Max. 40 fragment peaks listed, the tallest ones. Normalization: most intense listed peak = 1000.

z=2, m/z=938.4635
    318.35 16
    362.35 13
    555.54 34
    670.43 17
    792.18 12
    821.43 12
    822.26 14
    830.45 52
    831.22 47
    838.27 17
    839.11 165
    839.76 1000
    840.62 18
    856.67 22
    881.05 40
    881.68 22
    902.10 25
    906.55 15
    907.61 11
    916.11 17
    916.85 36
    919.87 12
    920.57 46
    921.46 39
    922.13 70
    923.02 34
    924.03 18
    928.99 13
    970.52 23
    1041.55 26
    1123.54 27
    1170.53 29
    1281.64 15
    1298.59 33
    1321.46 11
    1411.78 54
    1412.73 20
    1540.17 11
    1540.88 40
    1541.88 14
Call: TPHEIQEANSVDMSALK[+6.0201] [high]
Modified residues: a heavy SILAC label on K17
Elemental formula: C72[13C]6H128N22O29S
Bonds covered: 10 of 16
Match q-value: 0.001
Neutral mass: 1874.912 Da
Order not fixed by the main ion series: T1-P2, S10-V11, M13-K17
Peaks accounted for: 555.54 -> y5, 670.43 -> y6, 830.45 -> y15-H2O(2+), 839.76 -> y15(2+), 856.67 -> y8, 906.55 -> b8, 907.61 -> b8 13C, 970.52 -> y9, 1041.55 -> y10, 1170.53 -> y11, 1298.59 -> y12, 1411.78 -> y13, 1412.73 -> y13 13C, 1540.88 -> y14, 1541.88 -> y14 13C

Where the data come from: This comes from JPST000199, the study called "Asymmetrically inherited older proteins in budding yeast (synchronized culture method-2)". Source organism: Saccharomyces cerevisiae. Recorded for this sample: run type: fraction series; material: mother cells; time: one synchronized cell cycle from virgin G1 cells; fraction: 5. The proteins had been digested by trypsin. The instrument was LTQ Orbitrap. Fragment tolerance: 0.5 m/z.